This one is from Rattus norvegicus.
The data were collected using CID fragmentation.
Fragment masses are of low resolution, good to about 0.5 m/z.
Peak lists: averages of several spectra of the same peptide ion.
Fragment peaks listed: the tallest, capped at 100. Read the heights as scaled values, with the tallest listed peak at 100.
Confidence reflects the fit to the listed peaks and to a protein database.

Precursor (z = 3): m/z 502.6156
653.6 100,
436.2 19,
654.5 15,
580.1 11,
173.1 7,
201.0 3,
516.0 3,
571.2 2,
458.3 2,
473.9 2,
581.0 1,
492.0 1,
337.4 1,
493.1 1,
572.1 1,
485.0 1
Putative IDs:
* SLFQDLELKKER, 90%
Mods: none | Elemental formula: C67H112N18O21 | Calculated monoisotopic mass: 1504.8249 Da | Matched intensity: 84% | Order not shown by the fragments: S1-L2, D5-R12
Explained peaks:
| m/z | ion |
|---|---|
| 173.1 | a(2) |
| 201.0 | b(2) |
| 436.2 | y(10)+++ |
| 516.0 | y(8)++ |
| 580.1 | y(9)++ |
| 653.6 | y(10)++ |